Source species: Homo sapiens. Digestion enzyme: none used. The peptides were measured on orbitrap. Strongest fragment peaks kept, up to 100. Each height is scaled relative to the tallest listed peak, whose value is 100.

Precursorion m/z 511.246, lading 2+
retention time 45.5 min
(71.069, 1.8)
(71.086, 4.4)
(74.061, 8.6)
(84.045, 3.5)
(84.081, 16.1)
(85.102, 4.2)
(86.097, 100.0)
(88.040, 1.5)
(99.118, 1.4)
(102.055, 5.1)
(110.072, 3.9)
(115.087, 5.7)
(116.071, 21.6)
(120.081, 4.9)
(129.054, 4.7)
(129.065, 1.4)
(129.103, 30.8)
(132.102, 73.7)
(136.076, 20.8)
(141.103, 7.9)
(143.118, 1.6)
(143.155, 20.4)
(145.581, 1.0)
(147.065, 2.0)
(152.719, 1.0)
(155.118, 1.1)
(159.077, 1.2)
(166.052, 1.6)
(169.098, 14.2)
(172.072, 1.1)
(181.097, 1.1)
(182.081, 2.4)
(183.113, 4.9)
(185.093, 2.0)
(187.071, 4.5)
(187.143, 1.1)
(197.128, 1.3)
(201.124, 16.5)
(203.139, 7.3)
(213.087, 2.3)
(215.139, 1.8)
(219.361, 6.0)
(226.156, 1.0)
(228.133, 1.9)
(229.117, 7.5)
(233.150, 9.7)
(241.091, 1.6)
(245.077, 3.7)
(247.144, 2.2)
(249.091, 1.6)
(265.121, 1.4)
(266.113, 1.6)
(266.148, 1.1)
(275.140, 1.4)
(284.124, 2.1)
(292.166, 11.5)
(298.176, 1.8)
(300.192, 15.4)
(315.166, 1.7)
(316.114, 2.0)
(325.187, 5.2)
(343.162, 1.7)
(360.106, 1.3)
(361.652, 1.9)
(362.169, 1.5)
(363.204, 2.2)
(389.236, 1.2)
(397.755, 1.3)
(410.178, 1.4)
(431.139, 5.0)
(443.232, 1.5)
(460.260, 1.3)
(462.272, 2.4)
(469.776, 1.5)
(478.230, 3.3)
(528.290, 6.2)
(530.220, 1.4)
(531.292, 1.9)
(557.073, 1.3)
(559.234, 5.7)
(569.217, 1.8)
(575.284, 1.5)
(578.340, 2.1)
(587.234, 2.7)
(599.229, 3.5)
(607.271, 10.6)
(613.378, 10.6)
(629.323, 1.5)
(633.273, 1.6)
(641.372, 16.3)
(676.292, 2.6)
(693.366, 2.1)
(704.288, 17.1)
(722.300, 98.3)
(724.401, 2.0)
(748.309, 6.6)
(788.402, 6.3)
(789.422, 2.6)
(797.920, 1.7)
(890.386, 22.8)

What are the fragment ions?
132.102 is y(1), 203.139 is y(2), 300.192 is y(3), 292.166 is b(2), 363.204 is b(3), 478.230 is b(4), 607.271 is b(5), 722.300 is b(6), 361.652 is b(6)(2+), 410.178 is b(7)(2+), 890.386 is b(8), 275.140 is b(2)-NH3, 704.288 is b(6)-H2O, 141.103 is PA-CO internal, 159.077 is AD-CO internal, 169.098 is PA internal, 185.093 is DP-CO internal, 187.071 is AD internal, 213.087 is DP internal, 245.077 is DE internal, 284.124 is DPA internal, 315.166 is KAD internal, 316.114 is ADE internal, 360.106 is DED internal, 431.139 is ADED internal, 84.045 is imm(E-H2O), 84.081 is imm(K-NH3), 86.097 is imm(L/I), 88.040 is imm(D), 102.055 is imm(E), 136.076 is imm(Y)

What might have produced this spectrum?
YKADEDPAL
Confidence in the match: 99%

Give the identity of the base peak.
Peak at m/z 86.097, assigned imm(L/I): the immonium ion of leucine or isoleucine.

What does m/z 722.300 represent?
Peak at m/z 722.300, assigned b(6): the first 6 residues (YKADED), charge 1+.

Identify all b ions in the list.
b2, b3, b4, b5, b6, b7 and b8.